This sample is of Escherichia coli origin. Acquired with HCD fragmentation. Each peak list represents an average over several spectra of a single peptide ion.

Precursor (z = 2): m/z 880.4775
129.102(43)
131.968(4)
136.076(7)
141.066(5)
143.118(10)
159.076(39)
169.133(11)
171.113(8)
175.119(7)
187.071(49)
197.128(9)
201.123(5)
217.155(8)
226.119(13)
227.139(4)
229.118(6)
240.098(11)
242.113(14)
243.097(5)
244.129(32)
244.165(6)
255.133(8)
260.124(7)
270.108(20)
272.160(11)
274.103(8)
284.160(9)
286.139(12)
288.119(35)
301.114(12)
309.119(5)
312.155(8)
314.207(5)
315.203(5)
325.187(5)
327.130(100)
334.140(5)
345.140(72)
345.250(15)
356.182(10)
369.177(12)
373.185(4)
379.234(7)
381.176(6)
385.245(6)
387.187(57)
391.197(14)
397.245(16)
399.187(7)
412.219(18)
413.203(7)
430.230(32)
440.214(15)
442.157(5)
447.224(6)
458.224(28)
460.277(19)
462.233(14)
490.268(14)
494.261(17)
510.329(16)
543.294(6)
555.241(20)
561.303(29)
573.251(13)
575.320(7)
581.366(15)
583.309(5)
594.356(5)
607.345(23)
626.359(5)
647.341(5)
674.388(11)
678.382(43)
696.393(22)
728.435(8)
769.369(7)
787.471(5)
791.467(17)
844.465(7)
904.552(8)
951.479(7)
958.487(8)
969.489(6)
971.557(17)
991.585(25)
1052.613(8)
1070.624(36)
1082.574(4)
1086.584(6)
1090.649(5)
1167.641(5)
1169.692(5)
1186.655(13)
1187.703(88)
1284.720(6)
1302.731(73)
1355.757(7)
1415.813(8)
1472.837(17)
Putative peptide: DATGIDPVSLIAFDKVV
Certainty: 0.99
Modified residues: none | Calculated mass: 1758.9404 Da | Matched intensity: 71% | Protein: Large ribosomal subunit protein uL4 (rplD, P60723) | Protein's organism: Escherichia coli | Order not shown by the fragments: D1-A2
Ions assigned: 143.118 = int. GI-CO; 159.076 = a2; 169.133 = int. PV-CO; 171.113 = int. GI; 187.071 = b2; 197.128 = int. PV; 201.123 = int. SL; 217.155 = y2; 229.118 = int. ID; 244.129 = int. DK; 260.124 = a3; 270.108 = b3-H2O; 272.160 = int. TGI; 284.160 = int. PVS; 286.139 = int. GID; 288.119 = b3; 312.155 = int. DPV; 314.207 = int. SLI; 327.130 = b4-H2O; 334.140 = int. AFD; 345.140 = b4; 345.250 = y3; 385.245 = int. SLIA; 387.187 = int. TGID; 391.197 = int. FDK; 397.245 = int. PVSL; 399.187 = int. DPVS; 430.230 = a5; 440.214 = b5-H2O; 447.224 = int. IAFD; 458.224 = b5; 460.277 = y4; 462.233 = int. AFDK; 490.268 = int. FDKV; 510.329 = int. PVSLI; 555.241 = b6-H2O; 573.251 = b6; 581.366 = int. PVSLIA; 594.356 = y11^2; 607.345 = y5; 678.382 = y6; 769.369 = b8; 791.467 = y7; 904.552 = y8; 951.479 = b10-H2O; 969.489 = b10; 991.585 = y9; 1082.574 = b11; 1090.649 = y10; 1169.692 = y11-H2O; 1187.703 = y11; 1284.720 = y12-H2O; 1302.731 = y12; 1415.813 = y13; 1472.837 = y14